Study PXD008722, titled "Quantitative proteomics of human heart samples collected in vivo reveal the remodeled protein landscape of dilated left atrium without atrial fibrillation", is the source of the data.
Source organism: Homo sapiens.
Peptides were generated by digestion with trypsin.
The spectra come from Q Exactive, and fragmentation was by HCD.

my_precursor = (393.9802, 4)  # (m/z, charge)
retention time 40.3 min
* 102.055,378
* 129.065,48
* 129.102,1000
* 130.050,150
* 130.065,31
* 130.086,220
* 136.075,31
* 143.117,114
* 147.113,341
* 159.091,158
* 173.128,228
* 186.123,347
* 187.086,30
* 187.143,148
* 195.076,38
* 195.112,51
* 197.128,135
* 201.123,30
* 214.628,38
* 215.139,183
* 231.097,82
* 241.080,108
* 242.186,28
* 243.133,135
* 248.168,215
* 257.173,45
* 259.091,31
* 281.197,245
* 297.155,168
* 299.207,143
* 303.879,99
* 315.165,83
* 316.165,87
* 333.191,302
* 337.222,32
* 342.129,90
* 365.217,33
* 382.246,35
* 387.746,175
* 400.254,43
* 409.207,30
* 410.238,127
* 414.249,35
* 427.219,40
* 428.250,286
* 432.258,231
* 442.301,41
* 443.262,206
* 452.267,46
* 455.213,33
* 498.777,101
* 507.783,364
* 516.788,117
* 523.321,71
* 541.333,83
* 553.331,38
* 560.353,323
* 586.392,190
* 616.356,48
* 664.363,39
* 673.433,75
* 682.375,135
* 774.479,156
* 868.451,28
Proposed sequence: GKIELEETIKVWK
Estimated probability: 99%
Competing matches: n/a
Mods: none
Chemical formula: C73H121N17O21
Precursor mass error: -0.4 ppm
Matched intensity: 75%
Taxon: Homo sapiens
Residues whose order the peaks leave open: G1-K2
Fragment assignments:
- 102.055: imm E
- 129.102: y1-H2O
- 130.086: y1-NH3
- 147.113: y1
- 159.091: imm W
- 186.123: b2
- 187.143: internal TI-CO
- 197.128: internal TI-H2O
- 214.628: b4++
- 215.139: internal TI
- 231.097: internal ET
- 241.080: internal EE-H2O
- 242.186: internal KI
- 243.133: internal IE
- 259.091: internal EE
- 281.197: b3-H2O
- 299.207: b3
- 316.165: y2-NH3
- 333.191: y2
- 337.222: y5++
- 387.746: y6++
- 400.254: a4
- 410.238: b4-H2O
- 414.249: y3-H2O
- 428.250: b4
- 432.258: y3
- 442.301: internal TIKV
- 443.262: y7-H2O++
- 452.267: y7++
- 507.783: y8-H2O++
- 516.788: y8++
- 523.321: b5-H2O
- 541.333: b5
- 560.353: y4
- 673.433: y5
- 774.479: y6